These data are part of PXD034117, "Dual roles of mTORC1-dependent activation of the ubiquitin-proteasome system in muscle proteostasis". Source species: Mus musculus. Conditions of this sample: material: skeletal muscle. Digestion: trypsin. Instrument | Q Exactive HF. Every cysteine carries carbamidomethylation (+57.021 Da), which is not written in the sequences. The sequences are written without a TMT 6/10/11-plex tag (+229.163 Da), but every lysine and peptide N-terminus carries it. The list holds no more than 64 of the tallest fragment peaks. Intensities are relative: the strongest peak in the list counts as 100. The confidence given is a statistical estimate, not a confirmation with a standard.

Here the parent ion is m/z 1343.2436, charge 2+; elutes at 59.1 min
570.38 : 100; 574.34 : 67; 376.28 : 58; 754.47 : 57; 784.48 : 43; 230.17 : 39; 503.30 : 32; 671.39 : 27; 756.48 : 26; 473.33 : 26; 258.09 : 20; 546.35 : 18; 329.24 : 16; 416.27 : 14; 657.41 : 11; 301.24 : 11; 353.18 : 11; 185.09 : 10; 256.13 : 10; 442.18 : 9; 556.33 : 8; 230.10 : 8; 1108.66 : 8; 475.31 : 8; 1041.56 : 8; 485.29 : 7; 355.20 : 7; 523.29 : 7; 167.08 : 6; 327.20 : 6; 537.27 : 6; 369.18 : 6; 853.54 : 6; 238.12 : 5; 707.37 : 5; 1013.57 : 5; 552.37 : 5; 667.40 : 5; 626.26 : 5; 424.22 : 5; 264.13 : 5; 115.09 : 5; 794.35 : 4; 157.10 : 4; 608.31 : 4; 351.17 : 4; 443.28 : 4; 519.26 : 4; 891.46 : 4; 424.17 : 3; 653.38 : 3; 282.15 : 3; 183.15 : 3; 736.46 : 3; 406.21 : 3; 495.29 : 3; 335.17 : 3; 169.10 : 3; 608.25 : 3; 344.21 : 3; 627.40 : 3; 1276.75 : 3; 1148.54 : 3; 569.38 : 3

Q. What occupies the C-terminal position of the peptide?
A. Lysine, written K.

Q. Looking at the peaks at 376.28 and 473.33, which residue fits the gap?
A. The match is proline (P): gap 97.05, residue mass 97.05.

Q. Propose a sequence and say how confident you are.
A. {"VSSAPIPCPSPSPAPSAVPSPPK": "confident"}

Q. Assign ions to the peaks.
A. 157.10 -> int. PS-CO; 167.08 -> int. PS-H2O; 169.10 -> int. AP; 185.09 -> int. PS; 230.10 -> int. PC-CO; 230.17 -> whole tag; 238.12 -> int. SAP-H2O; 256.13 -> int. SAP; 258.09 -> int. PC; 264.13 -> int. PSP-H2O; 282.15 -> int. PSP; 301.24 -> a_1; 329.24 -> b_1; 353.18 -> int. PSPA; 355.20 -> int. PSAV; 369.18 -> int. PSPS; 376.28 -> y_1; 416.27 -> b_2; 424.22 -> int. PAPSA; 442.18 -> int. PCPS; 473.33 -> y_2; 475.31 -> a_3; 485.29 -> b_3-H2O; 503.30 -> b_3; 523.29 -> int. PAPSAV; 537.27 -> int. PSPSPA; 546.35 -> a_4; 552.37 -> y_3-H2O; 556.33 -> b_4-H2O; 570.38 -> y_3; 574.34 -> b_4; 626.26 -> int. PCPSPS; 653.38 -> b_5-H2O; 657.41 -> y_4; 671.39 -> b_5; 736.46 -> y_5-H2O; 754.47 -> y_5; 756.48 -> a_6; 784.48 -> b_6; 853.54 -> y_6; 1013.57 -> a_8; 1041.56 -> b_8; 1108.66 -> y_9; 1276.75 -> y_11

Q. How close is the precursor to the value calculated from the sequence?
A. The calculated value is m/z 1343.2379, and the resulting error is +4.2 ppm.

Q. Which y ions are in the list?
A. y1, y2, y3, y4, y5, y6, y9 and y11.

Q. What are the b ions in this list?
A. b1, b2, b3, b4, b5, b6 and b8.

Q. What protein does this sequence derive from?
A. BAG family molecular chaperone regulator 3 (Bag3, Q9JLV1), residues 371 to 393.